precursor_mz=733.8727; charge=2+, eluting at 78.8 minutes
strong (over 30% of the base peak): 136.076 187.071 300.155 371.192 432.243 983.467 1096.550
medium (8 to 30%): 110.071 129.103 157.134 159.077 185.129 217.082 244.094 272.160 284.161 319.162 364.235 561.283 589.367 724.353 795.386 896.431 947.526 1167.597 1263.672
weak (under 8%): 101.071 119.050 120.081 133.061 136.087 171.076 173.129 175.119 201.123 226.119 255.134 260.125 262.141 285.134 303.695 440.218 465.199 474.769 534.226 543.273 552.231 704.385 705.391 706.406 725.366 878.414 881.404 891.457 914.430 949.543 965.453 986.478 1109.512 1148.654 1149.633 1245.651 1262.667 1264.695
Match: DALAISTAYELGDK
Assignment confidence: 99%
Formula: C64H103N15O24
Calculated mass: 1465.7300 Da
Error: +0.6 ppm
Share of listed intensity explained: 78%
Backbone bonds with an ion: 11 of 13
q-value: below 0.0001
Protein: Transcription termination/antitermination protein NusA (nusA, A0AAX1K075)
Position in protein: 79-92
Species: Streptococcus mutans
Neutral mass: 1465.731 Da
Order not fixed by the main ion series: D1-A2, D13-K14
Fragment assignments: y2 = 262.14 | y3 = 319.16 | y4 = 432.24 | y5 = 561.28 | y6 = 724.35 | y7 = 795.39 | y8 = 896.43 | y9 = 983.47 | y10 = 1096.55 | y11 = 1167.60 | b2 = 187.07 | b3 = 300.16 | b4 = 371.19 | y1-H2O = 129.10 | y5-H2O = 543.27 | y8-H2O = 878.41 | y9-H2O = 965.45 | y12-H2O = 1262.67 | a2 = 159.08 | a3 = 272.16 | precursor-NH3++ = 725.37 | int. AL-CO = 157.13 | int. IS-CO = 173.13 | int. AL = 185.13 | int. IS = 201.12 | int. STA = 260.13 | int. TAYE = 465.20 | imm(Y) = 136.08

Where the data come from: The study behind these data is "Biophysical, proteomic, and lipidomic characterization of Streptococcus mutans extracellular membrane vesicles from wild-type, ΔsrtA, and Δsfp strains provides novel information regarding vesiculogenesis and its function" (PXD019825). Organism of origin: Streptococcus mutans serotype C. Proteolysis: trypsin. Instrument for these spectra: Q Exactive HF.